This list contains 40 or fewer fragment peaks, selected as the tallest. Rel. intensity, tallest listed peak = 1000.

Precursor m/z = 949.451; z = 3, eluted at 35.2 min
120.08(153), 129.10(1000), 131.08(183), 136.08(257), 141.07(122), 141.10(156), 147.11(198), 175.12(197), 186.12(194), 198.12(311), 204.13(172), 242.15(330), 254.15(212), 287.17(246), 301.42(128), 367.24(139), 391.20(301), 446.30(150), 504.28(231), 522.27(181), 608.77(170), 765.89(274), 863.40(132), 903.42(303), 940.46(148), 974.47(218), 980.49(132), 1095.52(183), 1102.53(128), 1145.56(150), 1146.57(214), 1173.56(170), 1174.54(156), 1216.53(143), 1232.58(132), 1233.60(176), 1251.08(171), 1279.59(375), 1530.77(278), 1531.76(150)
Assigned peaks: 175.12 (y1) | 903.42 (y10) | 974.47 (y11) | 1102.53 (y12) | 1173.56 (y13) | 1531.76 (y17) | 1216.53 (b13) | 608.77 (b13(2+)) | 1251.08 (b28-NH3(2+)) | 1279.59 (b29-NH3(2+)) | 129.10 (a2) | 186.12 (a3) | 120.08 (immonium F)
Suggested sequence: VGGTTHGGGSFEEVLSSAAQASAQSSGGGPR
Confidence in the match: toss-up, 60%

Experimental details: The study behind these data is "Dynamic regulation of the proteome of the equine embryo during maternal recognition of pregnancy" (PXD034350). Sample: Equus caballus. The study examines how the proteome and transcriptome of the equine embryo change during maternal recognition of pregnancy. Embryos were collected by uterine flushing from mares on days 10 to 13 after ovulation, and proteins were compared mainly between small (≤5 mm) and large (≥7 mm) embryos. Recorded for this sample: material: embryo (conceptus). The digest was prepared with trypsin. Which instrument and fragmentation? Q Exactive HF and HCD.